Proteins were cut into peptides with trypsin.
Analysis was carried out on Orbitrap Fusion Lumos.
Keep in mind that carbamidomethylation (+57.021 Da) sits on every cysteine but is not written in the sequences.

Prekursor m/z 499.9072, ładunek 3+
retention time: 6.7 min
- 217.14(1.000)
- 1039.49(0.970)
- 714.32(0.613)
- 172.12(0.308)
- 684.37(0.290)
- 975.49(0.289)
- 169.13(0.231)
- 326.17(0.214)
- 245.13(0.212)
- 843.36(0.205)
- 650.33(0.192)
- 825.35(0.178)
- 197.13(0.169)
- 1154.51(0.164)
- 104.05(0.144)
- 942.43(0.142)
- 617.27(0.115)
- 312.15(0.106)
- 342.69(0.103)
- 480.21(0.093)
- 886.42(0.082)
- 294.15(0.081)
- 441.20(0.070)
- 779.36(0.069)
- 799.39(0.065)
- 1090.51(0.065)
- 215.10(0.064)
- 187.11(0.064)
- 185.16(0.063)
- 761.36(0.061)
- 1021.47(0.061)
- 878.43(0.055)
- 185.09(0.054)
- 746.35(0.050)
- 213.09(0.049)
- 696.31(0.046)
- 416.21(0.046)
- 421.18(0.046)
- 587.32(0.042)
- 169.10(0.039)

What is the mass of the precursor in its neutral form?
Multiplying (m/z − 1.00728) by 3 gives a neutral mass of 1496.700 Da.

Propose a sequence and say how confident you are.
  MIVDPVEPHGEM[Oxidation]K [99%]

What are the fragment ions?
217.14 a2; 1039.49 y9; 714.32 y6; 975.49 y9-CH4SO; 169.13 int(PV-CO); 326.17 int(PVE); 245.13 b2; 843.36 y7; 650.33 y6-CH4SO; 825.35 y7-H2O; 197.13 int(PV); 1154.51 y10; 104.05 M immonium; 942.43 y8; 617.27 y5; 312.15 int(VDP); 480.21 y4; 294.15 y2; 441.20 int(DPVE); 779.36 y7-CH4SO; 1090.51 y10-CH4SO; 215.10 int(VD); 187.11 int(VD-CO); 1021.47 y9-H2O; 878.43 y8-CH4SO; 185.09 int(DP-CO); 213.09 int(DP); 696.31 y6-H2O; 416.21 y4-CH4SO; 421.18 int(EPHG)

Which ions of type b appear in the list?
b2.